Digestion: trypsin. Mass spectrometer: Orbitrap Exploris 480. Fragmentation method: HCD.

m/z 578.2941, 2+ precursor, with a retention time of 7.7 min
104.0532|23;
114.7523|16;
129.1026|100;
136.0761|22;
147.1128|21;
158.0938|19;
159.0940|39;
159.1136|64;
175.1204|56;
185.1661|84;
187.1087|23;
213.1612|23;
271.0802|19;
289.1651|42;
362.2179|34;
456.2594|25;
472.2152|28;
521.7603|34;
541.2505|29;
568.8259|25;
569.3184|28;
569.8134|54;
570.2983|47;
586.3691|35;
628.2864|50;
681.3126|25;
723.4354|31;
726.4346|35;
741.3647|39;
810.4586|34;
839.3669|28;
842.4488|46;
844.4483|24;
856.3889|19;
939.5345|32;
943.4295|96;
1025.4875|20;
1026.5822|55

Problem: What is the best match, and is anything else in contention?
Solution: LVSDLSHDNR - 99%

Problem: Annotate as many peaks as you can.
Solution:
  175.1204 y1
  289.1651 y2
  541.2505 y4
  628.2864 y5
  741.3647 y6
  856.3889 y7
  943.4295 y8
  472.2152 y8(2+)
  521.7603 y9(2+)
  213.1612 b2
  158.0938 y1-NH3
  839.3669 y7-NH3
  1025.4875 y9-NH3
  185.1661 a2

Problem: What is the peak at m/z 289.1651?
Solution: m/z 289.1651: y2, the last 2 residues (NR), charge 1+.

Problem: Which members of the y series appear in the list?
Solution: y1, y2, y4, y5, y6, y7, y8 and y9.

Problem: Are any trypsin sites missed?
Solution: No.